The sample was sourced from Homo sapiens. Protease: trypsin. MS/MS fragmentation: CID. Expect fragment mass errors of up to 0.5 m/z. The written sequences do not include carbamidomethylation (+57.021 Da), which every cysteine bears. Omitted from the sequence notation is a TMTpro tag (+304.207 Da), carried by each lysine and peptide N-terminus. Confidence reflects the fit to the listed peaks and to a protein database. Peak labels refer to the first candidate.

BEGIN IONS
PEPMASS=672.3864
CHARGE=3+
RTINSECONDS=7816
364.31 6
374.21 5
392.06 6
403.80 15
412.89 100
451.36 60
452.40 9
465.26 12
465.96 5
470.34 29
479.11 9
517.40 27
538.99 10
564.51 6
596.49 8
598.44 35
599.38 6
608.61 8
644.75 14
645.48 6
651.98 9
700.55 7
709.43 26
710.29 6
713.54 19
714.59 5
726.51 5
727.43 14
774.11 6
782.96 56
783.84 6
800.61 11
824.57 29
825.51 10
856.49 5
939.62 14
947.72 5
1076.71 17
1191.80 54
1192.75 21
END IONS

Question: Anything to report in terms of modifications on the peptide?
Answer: No, nothing to report.

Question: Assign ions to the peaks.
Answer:
451.36: y1 +K
598.44: y2 +F
727.43: y3 +E
364.31: y3++
824.57: y4 +P
412.89: y4++
939.62: y5 +D
470.34: y5++
608.61: y7++ +FE
651.98: y8++ +S
517.40: b2 +LV
713.54: b4 +PV
800.61: b5 +S
947.72: b6 +F
1076.71: b7 +E
538.99: b7++
1191.80: b8 +D
644.75: b9++ +P
782.96: b11++ +EF
465.26: b6-H2O++
700.55: b10-H2O++
774.11: b11-H2O++
596.49: b3-H2O or b8++
709.43: b10++ or y3-H2O
452.40: y1 isotope
714.59: b4 isotope
825.51: y4 isotope
1192.75: b8 isotope

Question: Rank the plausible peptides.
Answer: LVPVSFEDPEFK - confident, 99%

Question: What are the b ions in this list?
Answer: b2, b4, b5, b6, b7, b8, b9 and b11.

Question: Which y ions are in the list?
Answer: y1, y2, y3, y4, y5, y7 and y8.

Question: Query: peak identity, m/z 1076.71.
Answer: It is b7 at m/z 1076.71: the first 7 residues (LVPVSFE), charge 1+.